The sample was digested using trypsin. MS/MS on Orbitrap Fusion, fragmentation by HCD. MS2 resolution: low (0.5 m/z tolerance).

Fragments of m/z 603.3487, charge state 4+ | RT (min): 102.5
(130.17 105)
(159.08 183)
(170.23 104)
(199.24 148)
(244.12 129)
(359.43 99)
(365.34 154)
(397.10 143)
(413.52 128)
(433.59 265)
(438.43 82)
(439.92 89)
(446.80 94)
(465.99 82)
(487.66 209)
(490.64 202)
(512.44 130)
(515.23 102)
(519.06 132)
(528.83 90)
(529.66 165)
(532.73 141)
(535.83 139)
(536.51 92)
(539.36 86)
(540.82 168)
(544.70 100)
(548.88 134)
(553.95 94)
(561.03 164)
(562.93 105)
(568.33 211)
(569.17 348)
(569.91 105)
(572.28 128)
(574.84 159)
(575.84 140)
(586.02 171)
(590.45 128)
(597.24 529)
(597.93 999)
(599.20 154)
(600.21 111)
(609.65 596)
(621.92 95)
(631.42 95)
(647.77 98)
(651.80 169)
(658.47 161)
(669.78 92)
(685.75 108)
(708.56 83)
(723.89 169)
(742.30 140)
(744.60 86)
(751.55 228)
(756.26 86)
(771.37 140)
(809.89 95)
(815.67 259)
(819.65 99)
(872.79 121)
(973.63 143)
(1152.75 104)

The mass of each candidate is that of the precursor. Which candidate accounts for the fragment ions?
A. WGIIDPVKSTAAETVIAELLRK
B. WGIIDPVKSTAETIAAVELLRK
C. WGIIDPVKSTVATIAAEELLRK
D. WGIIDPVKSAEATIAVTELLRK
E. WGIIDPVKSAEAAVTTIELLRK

Option E.

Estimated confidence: near certain
Annotated peaks: [(609.65, "y17+++"), (815.67, "y15++"), (751.55, "y14++"), (159.08, "imm(W)"), (658.47, "y5"), (973.63, "y8"), (771.37, "y6"), (512.44, "y4-NH3"), (244.12, "b2"), (872.79, "y7"), (669.78, "b13++")]